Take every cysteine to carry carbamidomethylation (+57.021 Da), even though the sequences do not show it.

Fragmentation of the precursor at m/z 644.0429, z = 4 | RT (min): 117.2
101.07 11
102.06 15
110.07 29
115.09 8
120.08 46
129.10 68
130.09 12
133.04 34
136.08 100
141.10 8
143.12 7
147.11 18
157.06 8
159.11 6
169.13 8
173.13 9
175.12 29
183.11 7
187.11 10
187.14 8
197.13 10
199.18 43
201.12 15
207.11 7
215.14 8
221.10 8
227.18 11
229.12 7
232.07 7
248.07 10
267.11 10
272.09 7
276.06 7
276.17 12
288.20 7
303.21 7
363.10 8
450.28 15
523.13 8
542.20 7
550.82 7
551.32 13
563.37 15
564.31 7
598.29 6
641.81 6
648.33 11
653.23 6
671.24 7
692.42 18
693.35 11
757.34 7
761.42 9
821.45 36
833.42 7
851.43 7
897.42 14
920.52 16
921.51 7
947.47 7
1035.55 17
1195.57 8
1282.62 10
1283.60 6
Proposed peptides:
1. LIEHM(ox)QEYACSCDVEEIFRK (confidence 0.99)
Mods: oxidation on M5; Precursor mass error: +1.1 ppm; Explained intensity: 71%; Source protein: Caspase-1 (CASP1, P29466); Location: 353-372; Measured neutral mass: 2572.142 Da; Order not shown by the fragments: E3-E7, A9-C10
Matched peaks: {"147.11": "y1", "303.21": "y2", "450.28": "y3", "563.37": "y4", "692.42": "y5", "821.45": "y6", "920.52": "y7", "1035.55": "y8", "1195.57": "y9", "598.29": "y9++", "1282.62": "y10", "641.81": "y10++", "757.34": "y12++", "227.18": "b2", "897.42": "b7", "129.10": "y1-H2O", "130.09": "y1-NH3", "833.42": "b7-CH4SO", "199.18": "a2", "201.12": "internal-VE-CO", "229.12": "internal-VE", "232.07": "internal-AC", "248.07": "internal-CS", "267.11": "internal-EH", "276.06": "internal-CD", "363.10": "internal-SCD", "523.13": "internal-CSCD", "542.20": "internal-EHM(ox)Q", "101.07": "immonium Q", "102.06": "immonium E", "110.07": "immonium H", "120.08": "immonium F", "133.04": "immonium C(cam)", "136.08": "immonium Y"}

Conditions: Derived from Homo sapiens. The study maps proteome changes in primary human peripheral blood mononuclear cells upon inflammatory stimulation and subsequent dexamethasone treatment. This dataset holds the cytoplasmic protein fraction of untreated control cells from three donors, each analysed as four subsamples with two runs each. Sample details: material: peripheral blood mononuclear cells; treatment: untreated control; extract: cytoplasmic proteins; method: LC-MS/MS, Q Exactive. Proteolysis: trypsin. Method used for fragmentation: HCD.